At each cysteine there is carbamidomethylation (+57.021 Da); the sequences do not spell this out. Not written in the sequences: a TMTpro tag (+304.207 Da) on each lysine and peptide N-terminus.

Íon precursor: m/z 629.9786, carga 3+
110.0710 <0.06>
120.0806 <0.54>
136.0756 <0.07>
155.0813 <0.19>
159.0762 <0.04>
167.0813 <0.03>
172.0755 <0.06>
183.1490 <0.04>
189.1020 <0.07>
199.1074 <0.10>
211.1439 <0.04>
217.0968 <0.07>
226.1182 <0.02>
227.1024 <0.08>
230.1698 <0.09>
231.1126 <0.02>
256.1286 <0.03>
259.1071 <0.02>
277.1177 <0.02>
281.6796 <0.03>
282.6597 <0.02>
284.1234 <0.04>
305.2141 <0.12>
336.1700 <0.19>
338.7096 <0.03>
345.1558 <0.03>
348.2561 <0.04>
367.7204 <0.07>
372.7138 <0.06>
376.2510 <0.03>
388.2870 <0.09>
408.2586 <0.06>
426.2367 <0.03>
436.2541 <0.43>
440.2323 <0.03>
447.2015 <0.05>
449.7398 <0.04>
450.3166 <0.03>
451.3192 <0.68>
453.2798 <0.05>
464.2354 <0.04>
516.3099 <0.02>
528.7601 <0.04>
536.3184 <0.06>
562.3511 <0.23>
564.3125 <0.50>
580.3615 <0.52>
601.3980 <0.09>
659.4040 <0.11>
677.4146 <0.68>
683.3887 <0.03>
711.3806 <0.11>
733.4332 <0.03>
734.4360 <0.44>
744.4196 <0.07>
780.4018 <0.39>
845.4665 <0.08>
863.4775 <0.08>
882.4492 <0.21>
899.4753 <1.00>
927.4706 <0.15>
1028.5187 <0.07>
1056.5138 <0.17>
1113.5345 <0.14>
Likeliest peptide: MQFS[Phospho]FEGPEK
Conf.: 99%
Monoisotopic mass: 1886.9135 Da
Share of listed intensity explained: 68%
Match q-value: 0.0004
Protein match: IQ motif and SEC7 domain-containing protein 1 (Iqsec1, A0A0G2JUG7)
Organism: Rattus norvegicus
Residues whose order the peaks leave open: S4-F5
Assignments:
451.3192 → y1
580.3615 → y2
677.4146 → y3
734.4360 → y4
367.7204 → y4++
863.4775 → y5
436.2541 → b1
564.3125 → b2
711.3806 → b3
562.3511 → y2-H2O
281.6796 → y2-H2O++
659.4040 → y3-H2O
845.4665 → y5-H2O
780.4018 → b4-H3PO4
927.4706 → b5-H3PO4
1056.5138 → b6-H3PO4
1113.5345 → b7-H3PO4
408.2586 → a1
536.3184 → a2
683.3887 → a3
155.0813 → internal-GP
199.1074 → internal-PE-CO
227.1024 → internal-PE
259.1071 → internal-FE-H2O
277.1177 → internal-FE
284.1234 → internal-EGP
120.0806 → immonium F
305.2141 → intact tag

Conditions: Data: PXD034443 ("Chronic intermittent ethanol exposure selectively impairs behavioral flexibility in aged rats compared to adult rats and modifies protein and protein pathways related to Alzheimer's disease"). Sample origin: Rattus norvegicus. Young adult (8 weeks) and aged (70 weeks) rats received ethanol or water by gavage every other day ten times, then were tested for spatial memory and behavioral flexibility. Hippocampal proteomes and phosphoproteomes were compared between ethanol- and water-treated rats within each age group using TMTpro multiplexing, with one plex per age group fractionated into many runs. Cleavage enzyme: trypsin. The instrument was Q Exactive HF.